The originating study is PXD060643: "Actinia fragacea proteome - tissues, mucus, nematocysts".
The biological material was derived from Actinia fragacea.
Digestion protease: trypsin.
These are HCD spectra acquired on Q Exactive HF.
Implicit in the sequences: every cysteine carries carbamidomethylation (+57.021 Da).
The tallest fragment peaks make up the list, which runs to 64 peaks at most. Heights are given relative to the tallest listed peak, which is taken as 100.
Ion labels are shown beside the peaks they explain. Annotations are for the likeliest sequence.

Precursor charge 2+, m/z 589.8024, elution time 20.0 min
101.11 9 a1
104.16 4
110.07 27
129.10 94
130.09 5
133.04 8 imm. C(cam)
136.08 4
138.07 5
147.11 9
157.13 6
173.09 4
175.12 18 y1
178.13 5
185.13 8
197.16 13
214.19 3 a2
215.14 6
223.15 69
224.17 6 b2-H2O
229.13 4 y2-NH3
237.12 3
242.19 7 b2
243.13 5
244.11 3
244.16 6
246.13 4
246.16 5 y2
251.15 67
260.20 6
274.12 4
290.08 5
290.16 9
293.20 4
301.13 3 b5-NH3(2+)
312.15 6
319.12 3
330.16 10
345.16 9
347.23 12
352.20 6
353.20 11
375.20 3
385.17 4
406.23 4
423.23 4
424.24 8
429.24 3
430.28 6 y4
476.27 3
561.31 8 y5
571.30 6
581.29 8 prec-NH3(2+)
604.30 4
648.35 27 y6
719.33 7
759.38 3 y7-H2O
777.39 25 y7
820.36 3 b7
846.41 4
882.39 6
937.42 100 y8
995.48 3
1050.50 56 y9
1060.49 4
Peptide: KLCESMAIAR
Probability: 99%
Not ruled out: n/a
Mods: only the fixed ones; Chemical formula: C48H87N15O15S2; Monoisotopic mass: 1177.5947 Da; Error: -3.8 ppm; Matched intensity: 38%; Backbone bonds with an ion: 9 of 9; Precursor neutral mass: 1177.590 Da; Residues the ladder does not order: none